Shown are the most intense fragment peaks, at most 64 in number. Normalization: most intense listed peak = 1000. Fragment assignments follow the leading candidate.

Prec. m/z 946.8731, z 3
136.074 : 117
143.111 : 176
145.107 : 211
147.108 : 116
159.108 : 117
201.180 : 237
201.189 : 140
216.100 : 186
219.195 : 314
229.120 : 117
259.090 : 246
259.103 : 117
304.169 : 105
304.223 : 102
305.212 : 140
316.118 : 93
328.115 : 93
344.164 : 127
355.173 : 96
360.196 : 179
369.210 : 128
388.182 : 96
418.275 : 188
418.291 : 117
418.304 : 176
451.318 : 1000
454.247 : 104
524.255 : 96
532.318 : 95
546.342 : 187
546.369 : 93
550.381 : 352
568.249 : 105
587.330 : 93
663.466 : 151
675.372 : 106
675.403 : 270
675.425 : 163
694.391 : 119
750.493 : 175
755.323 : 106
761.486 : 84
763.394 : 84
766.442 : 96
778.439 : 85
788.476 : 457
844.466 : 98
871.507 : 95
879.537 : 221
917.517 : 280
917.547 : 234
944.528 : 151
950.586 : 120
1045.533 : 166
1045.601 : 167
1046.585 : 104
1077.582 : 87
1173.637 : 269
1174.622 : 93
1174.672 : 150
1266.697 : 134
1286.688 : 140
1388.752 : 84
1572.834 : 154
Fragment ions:
305.212 → whole tag
388.182 → int. ASTQ
418.291 → b1
451.318 → y1
546.342 → b2
550.381 → y2
663.466 → y3
675.403 → b3
750.493 → y4
788.476 → b4
879.537 → y5
917.517 → b5
950.586 → y6
1045.601 → b6
1173.637 → b7
1266.697 → y9
1572.834 → b11
Best hit: (itraq8)-IQELEQQITNASTQAESLVK(itraq8), probability 0.99
Modifications: an iTRAQ 8-plex tag on the N-terminus and an iTRAQ 8-plex tag on K20
Chemical formula: C108[13C]14H208N32[15N]2O42
Monoisotopic mass: 2837.5596 Da
Mass error: +13.3 ppm
Explained intensity: 41%
Cleavages seen: 14 of 19
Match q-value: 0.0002
Source protein: PX domain-containing protein (Ahy_A07g032525, A0A445C702)
Location: 333-352
Species: Arachis hypogaea
Neutral mass: 2837.597 Da
Order not shown by the fragments: I8-A11, S12-Q14

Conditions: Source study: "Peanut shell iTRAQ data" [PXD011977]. The specimen is from Arachis hypogaea. Conditions of this sample: run type: fraction series; material: shell; extract: high-pH reversed-phase peptide fraction; itraq channels: mixed treatment conditions. Digestion enzyme: trypsin. MS used: TripleTOF 5600.